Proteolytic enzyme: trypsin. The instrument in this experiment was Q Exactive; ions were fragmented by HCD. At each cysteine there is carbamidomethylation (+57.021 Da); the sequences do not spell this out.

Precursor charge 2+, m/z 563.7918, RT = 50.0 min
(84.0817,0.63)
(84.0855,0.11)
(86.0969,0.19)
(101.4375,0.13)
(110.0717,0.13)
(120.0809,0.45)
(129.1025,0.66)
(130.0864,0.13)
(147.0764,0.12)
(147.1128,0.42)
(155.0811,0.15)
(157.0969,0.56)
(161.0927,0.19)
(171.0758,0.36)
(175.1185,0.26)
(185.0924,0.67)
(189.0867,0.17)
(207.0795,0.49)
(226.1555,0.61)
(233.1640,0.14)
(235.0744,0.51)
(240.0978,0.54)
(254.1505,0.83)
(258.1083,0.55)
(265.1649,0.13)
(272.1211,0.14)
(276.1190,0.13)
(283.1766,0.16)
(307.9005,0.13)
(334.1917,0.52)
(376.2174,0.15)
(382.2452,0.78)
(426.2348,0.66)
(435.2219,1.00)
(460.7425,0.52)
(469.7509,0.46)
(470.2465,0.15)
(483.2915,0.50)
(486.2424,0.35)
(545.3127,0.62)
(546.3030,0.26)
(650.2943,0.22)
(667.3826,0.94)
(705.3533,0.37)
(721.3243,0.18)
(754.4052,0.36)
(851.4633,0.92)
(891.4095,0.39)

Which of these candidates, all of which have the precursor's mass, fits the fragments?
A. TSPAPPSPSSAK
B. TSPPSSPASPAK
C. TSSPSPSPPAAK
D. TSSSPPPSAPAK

C, TSSPSPSPPAAK. Counting the matched b and y ions gives 3 for A, 3 for B, 10 for C and 8 for D.

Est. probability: 99%
Ion assignments:
  667.3826 y7+
  851.4633 y9+
  129.1025 y1-H2O+
  426.2348 y9++
  84.0817 imm(K-NH3)
  258.1083 b3-H2O+
  334.1917 y7++
  460.7425 y10-H2O++
  483.2915 y5+
  469.7509 y10++
  147.1128 y1+
  754.4052 y8+
  171.0758 b2-H2O+
  161.0927 a2+
  189.0867 b2+
  130.0864 y1-NH3+
  276.1190 b3+